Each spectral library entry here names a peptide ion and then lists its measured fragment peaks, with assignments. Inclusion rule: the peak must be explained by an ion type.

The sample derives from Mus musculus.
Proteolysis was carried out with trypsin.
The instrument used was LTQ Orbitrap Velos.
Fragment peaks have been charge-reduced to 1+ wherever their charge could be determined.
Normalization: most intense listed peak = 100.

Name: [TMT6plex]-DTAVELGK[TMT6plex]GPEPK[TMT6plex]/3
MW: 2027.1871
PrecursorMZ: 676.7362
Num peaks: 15
230.171 3 cleaved tag
345.197 2 b1
473.330 5 y2
585.871 1 y7++
642.411 1 y8++
699.430 1 y4
706.934 1 y9++
745.394 1 b5
756.453 2 y5
791.987 1 y11++
1272.758 2 b8
1329.777 1 b9
1555.882 4 b11
1684.013 1 y12
2028.204 100 precursor
Assignment confidence: 99%

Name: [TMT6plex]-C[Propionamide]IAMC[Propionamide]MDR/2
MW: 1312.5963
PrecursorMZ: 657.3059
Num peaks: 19
104.054 14 imm. M
112.087 6 imm. R-NH3
158.093 12 y1-NH3
175.120 84 y1
230.171 100 cleaved tag
273.121 10 y2-NH3
376.222 21 a1
404.217 31 b1
489.309 5 a2
517.303 10 b2
578.214 7 y4-NH3
588.340 30 b3
595.240 5 y4
719.379 37 b4
797.312 12 y6
893.432 6 b5
910.395 16 y7
1139.483 6 b7
1313.609 45 precursor
Assignment confidence: 99%